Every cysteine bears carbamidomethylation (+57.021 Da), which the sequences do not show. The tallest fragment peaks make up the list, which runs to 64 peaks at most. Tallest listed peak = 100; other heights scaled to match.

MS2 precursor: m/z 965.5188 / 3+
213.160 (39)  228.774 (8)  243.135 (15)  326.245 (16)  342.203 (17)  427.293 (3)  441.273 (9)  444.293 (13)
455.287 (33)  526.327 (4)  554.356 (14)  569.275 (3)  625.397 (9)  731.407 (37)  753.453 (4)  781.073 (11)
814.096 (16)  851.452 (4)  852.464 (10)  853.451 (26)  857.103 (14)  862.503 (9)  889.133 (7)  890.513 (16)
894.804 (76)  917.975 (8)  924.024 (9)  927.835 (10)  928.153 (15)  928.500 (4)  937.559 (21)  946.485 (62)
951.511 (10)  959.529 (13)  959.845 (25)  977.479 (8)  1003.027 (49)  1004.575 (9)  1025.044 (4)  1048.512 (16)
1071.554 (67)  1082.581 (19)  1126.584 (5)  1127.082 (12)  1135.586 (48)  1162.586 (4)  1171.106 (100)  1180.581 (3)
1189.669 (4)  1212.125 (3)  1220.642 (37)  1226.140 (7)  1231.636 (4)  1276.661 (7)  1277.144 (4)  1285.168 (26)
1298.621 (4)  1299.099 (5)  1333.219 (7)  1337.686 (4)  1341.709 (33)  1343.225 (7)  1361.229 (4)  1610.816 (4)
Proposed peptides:
1. LVLEVAQHLGESTVRTIAMDGTEGLVR - very strong
Modified residues: none | Error: +0.5 ppm | Intensity explained: 80% | Order not fixed by the main ion series: L1-V2, S12-I17, M19-D20, G21-E23, G24-R27
Annotated peaks: [(444.293, "y4"), (731.407, "y7"), (977.479, "y9"), (1048.512, "y10"), (853.451, "y16 2+"), (917.975, "y17 2+"), (946.485, "y18 2+"), (1003.027, "y19 2+"), (1071.554, "y20 2+"), (1135.586, "y21 2+"), (1171.106, "y22 2+"), (1220.642, "y23 2+"), (1285.168, "y24 2+"), (1341.709, "y25 2+"), (894.804, "y25 3+"), (213.160, "b2"), (326.245, "b3"), (455.287, "b4"), (554.356, "b5"), (625.397, "b6"), (753.453, "b7"), (890.513, "b8"), (1189.669, "b11"), (924.024, "b17 2+"), (1082.581, "b20 2+"), (1226.140, "b23 2+"), (1126.584, "y21-H2O 2+"), (1127.082, "y21-NH3 2+"), (1162.586, "y22-NH3 2+"), (1212.125, "y23-NH3 2+"), (1276.661, "y24-NH3 2+"), (427.293, "a4"), (959.845, "p-NH3 3+"), (243.135, "internal LE"), (342.203, "internal VLE"), (441.273, "internal VLEV")]

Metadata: The biological material was derived from Mus musculus. The study asks how the mRNA-binding protein CLUH organises mitochondrial metabolism in liver cells in response to nutrients. Label-free proteomics compared primary hepatocytes from liver-specific Cluh knockout mice and wild-type littermates, under basal glucose-rich medium and after 2 h of HBSS starvation. Sample details: material: primary hepatocytes; genotype: liver-specific Cluh knockout. Proteolytic enzyme: trypsin. Fragmentation was carried out by HCD, with Q Exactive as the instrument.